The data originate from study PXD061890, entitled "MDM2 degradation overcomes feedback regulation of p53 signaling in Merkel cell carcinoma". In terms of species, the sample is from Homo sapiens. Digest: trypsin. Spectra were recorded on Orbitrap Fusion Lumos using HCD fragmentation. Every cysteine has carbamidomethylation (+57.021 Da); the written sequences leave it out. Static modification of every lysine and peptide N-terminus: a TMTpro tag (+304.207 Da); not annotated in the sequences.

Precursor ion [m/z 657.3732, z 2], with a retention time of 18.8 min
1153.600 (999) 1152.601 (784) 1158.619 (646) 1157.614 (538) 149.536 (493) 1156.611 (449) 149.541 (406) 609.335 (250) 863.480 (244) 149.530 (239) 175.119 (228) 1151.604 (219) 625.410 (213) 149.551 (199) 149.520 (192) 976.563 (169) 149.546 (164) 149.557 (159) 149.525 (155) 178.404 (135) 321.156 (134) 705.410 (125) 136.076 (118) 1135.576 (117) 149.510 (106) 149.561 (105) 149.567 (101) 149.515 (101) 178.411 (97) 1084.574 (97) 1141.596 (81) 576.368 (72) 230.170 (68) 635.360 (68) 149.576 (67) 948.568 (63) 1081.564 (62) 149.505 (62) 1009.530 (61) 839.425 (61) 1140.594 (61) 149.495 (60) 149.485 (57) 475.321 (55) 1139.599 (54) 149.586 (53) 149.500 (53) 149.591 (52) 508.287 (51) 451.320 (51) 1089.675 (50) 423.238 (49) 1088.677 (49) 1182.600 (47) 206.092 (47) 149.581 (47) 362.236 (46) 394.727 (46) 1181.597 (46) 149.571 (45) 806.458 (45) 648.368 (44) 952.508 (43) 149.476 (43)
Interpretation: GLTETGLYR, probability 99%
Formula: C52[13C]7H97N13[15N]2O18; Error: +0.5 ppm; Matched intensity: 18%; Cleavages seen: 8 of 8; Taxon: Homo sapiens; Stretches of unproven order: none
Peak labels: Y immonium (136.076), y1 (175.119), y2-NH3 (321.156), b1 (362.236), b2 (475.321), y4 (508.287), b3 (576.368), y5 (609.335), prec-H2O²⁺ (648.368), b4 (705.410), b5 (806.458), y7 (839.425), b6 (863.480), a7 (948.568), y8 (952.508), b7 (976.563)